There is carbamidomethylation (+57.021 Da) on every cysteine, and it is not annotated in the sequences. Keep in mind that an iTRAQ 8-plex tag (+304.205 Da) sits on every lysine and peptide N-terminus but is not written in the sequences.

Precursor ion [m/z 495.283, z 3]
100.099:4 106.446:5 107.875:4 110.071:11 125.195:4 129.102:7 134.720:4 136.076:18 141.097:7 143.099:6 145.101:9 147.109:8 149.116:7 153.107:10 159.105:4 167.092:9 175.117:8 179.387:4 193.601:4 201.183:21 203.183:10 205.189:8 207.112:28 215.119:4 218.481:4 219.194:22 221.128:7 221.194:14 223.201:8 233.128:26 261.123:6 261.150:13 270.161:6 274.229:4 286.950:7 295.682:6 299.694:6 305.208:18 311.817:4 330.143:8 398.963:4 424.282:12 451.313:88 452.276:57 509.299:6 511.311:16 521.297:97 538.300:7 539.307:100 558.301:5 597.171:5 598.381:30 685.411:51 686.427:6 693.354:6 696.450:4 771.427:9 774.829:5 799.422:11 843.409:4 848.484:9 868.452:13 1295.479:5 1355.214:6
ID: FSPYSFK
Reliability: almost certain
Modified residues: only the fixed ones; Formula: C58[13C]14H106N14[15N]2O17; Explained intensity: 59%; Order taken from the database: P3-Y4
Fragment ions: 136.076 -> immonium Y, 233.128 -> int PY-CO, 261.123 -> int PY, 299.694 -> y2++, 305.208 -> intact tag, 424.282 -> a1, 451.313 -> y1, 452.276 -> b1, 511.311 -> a2, 521.297 -> b2-H2O, 539.307 -> b2, 598.381 -> y2, 685.411 -> y3, 771.427 -> a4, 799.422 -> b4

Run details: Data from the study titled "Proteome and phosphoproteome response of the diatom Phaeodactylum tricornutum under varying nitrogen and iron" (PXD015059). Derived from Phaeodactylum tricornutum. Sample details: material: cells; fraction: fraction 2. The spectra were recorded on LTQ Orbitrap Velos.